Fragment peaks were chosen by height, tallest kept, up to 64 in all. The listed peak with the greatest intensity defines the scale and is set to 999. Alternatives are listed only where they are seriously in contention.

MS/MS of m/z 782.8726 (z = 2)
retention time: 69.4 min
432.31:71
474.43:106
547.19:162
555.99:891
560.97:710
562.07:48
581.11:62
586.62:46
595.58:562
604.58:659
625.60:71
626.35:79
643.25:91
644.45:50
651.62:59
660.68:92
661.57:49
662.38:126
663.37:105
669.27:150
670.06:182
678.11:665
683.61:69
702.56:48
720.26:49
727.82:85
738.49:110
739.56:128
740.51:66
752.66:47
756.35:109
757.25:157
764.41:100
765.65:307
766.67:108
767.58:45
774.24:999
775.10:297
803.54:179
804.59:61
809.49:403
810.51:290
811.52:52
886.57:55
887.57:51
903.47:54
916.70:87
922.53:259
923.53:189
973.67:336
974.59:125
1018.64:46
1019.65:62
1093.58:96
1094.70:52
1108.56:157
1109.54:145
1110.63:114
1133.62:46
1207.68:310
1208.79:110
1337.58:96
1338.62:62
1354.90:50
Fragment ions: {"y3": 432.31, "y4": 547.19, "y5": 662.38, "y6": 809.49, "y7": 922.53, "y8": 1108.56, "y10": 1337.58, "b5": 643.25, "b6": 756.35, "b7": 903.47, "b8": 1018.64, "b9": 1133.62, "b5-NH3": 626.35, "b6-H2O": 738.49, "b7-NH3": 886.57, "parent-H2O++": 774.24, "y7 isotope": 923.53, "y10 isotope": 1338.62}
Proposed peptides:
#1 LNTQE(+57.02)IFDDWAR (confidence 90%)
Mods: carbamidomethylation on E5
Calculated mass: 1563.7318 Da
Mass error: -0.7 ppm
Matched intensity: 28%
Bond coverage: 7 of 11
Protein match: Cytoplasmic dynein 1 heavy chain 1 (Dync1h1, Q9JHU4)
Position in protein: 691-702
Taxon: Mus musculus
Precursor neutral mass: 1563.731 Da

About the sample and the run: This one is from Mus musculus. Conditions of this sample: run type: fraction series; material: brain; extract: whole proteome, in-gel tryptic digest; fraction: 1. Proteolysis was carried out with trypsin. The instrument in this experiment was LTQ Orbitrap; ions were fragmented by CID. Fragment masses are of low resolution, good to about 0.5 m/z.